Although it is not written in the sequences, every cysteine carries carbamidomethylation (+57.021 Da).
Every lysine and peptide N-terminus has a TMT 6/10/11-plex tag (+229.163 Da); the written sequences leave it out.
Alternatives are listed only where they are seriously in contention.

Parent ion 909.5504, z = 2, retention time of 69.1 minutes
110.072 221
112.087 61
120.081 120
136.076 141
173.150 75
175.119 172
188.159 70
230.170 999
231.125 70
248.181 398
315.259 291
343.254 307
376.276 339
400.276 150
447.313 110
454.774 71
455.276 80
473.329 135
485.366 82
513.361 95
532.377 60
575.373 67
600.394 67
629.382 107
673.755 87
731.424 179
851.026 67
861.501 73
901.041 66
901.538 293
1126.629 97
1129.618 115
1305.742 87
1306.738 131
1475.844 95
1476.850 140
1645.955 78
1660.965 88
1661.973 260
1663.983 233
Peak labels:
| m/z | ion |
|---|---|
| 112.087 | immonium R-NH3 |
| 230.170 | cleaved tag |
| 315.259 | a1 |
| 343.254 | b1 |
| 376.276 | y1 |
| 400.276 | b2 |
| 485.366 | a3 |
| 513.361 | b3 |
| 532.377 | y2 |
| 600.394 | b4 |
| 861.501 | y5 |
| 901.041 | prec-NH3++ |
| 1305.742 | y9 |
| 1306.738 | y9 M+1 |
| 1475.844 | y11 |
| 1476.850 | y11 M+1 |
Candidate sequences:
* IGISMILEAERK	99%
Chemical formula: C75[13C]8H146N18[15N]2O22S
Error: +0.7 ppm
Backbone bonds with an ion: 7 of 11
Protein's organism: Synechococcus elongatus
Measured neutral mass: 1817.086 Da
Stretches of unproven order: M5-L7, E8-E10

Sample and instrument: Sample source (organism): Synechococcus elongatus PCC 7942 = FACHB-805. Recorded for this sample: strain: PCC 7942; method: TMT labelling, nanoLC-MS/MS Q Exactive HF-X, HCD DDA; mixed conditions: uninduced, 2 h induced, 4 h induced degron system (3 replicates each). Proteolysis was carried out with trypsin.